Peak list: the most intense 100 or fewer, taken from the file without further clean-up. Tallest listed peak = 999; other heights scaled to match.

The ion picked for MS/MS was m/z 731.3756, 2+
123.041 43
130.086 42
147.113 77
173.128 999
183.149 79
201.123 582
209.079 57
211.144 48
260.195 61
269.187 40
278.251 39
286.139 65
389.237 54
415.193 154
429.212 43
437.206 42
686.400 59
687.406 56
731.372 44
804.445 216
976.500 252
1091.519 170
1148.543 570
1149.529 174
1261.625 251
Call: SILGDGDTSNLEIK, 0.99
Modifications: none; Elemental formula: C61H104N16O25; Theoretical neutral mass: 1460.7359 Da; Precursor error: +0.5 ppm; Share of listed intensity explained: 80%; Backbone bonds with an ion: 8 of 13
Peak assignments: 173.128 a2+, 201.123 b2+, 1148.543 y11+, 976.500 y9+, 1261.625 y12+, 804.445 y7+, 1091.519 y10+, 147.113 y1+, 286.139 LGD internal, 260.195 y2+, 389.237 y3+, 731.372 prec++, 130.086 y1-NH3+

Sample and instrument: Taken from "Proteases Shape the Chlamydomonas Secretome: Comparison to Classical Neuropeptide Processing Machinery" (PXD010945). Taxonomy: Chlamydomonas reinhardtii. Recorded for this sample: material: soluble secretome of mating gametes; extract: SDS-PAGE gel slice, tryptic digest. The sample was digested using trypsin. The experiment used Orbitrap Fusion as its mass spectrometer.